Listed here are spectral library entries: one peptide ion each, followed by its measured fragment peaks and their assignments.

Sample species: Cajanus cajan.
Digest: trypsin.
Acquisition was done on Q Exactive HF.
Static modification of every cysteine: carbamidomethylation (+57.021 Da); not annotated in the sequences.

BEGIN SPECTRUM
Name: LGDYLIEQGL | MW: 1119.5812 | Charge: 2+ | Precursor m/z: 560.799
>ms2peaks
132.102,61.7 y1
136.076,83.5 Imm-Y
143.118,56.2 a2
147.113,22.0
171.113,15.7 b2
183.150,12.0
185.165,100.0
189.123,74.2 y2
191.118,50.3
199.181,26.2
201.123,21.0
212.103,12.2
213.160,34.7
215.139,15.4
218.150,35.8
219.113,50.7
223.108,10.4
227.175,22.8
229.118,30.7
240.098,54.3
243.134,21.1
249.160,42.9
251.102,33.4
258.109,25.9
268.166,10.3
277.154,59.1
279.097,15.6
286.140,72.0 b3
297.119,31.7
299.171,51.7 y3-H2O
300.156,13.6 y3-NH3
302.578,13.9
317.182,13.9 y3
328.187,54.4
331.234,38.7
336.119,62.5 internal-GDY
354.202,23.7
364.186,14.8
365.181,22.9
390.237,10.5 internal-YLI
392.181,10.7 internal-DYL
397.207,28.4
399.223,14.6
403.198,15.1
404.182,20.0
410.204,14.7
421.208,52.5 a4
428.214,10.5 y4-H2O
449.203,54.2 b4
461.203,18.7
489.271,27.6
494.297,15.8
517.265,26.1
534.293,39.0
541.371,10.4
581.328,40.3
598.392,18.6
680.398,29.6
745.462,11.9
793.480,19.9
802.483,51.9
901.553,19.7
908.508,70.1
1021.594,11.9
END SPECTRUM
Match confidence: 99%

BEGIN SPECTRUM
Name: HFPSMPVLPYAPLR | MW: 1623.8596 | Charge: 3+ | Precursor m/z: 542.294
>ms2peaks
136.076,4.3 Imm-Y
169.134,5.4
175.119,21.3 y1
185.165,24.5
201.123,20.9
211.144,4.7 internal-LP
213.160,5.9
217.134,6.4 internal-FP-CO
222.247,45.8
222.261,7.6
229.119,10.7
233.129,19.6 internal-PY-CO
245.129,3.7 internal-FP
257.140,15.8 a2
261.124,4.6 internal-PY
267.149,12.8
285.037,3.8
285.135,35.4 b2
302.553,14.4
328.187,5.1
332.161,11.5 internal-FPS
358.707,5.0 y6^2
368.229,20.1 y3-NH3
385.256,18.2 y3
410.170,4.7
436.248,3.5
439.266,5.5 y4-NH3
456.293,17.9 y4
458.307,4.6
512.253,6.0 internal-PSMPV
551.759,4.2
572.266,5.4 a5
582.250,13.6 b5-H2O
587.351,4.7
599.290,14.2
600.259,52.1 b5
619.355,30.5 y5
698.360,5.9
715.396,12.1
716.409,100.0 y6
734.419,15.3
768.388,4.9 a7
796.380,15.1 b7
829.496,11.5 y7
858.388,18.6
871.477,14.0
1005.455,11.7
1070.574,14.0
1102.515,5.0
END SPECTRUM
Match confidence: 99%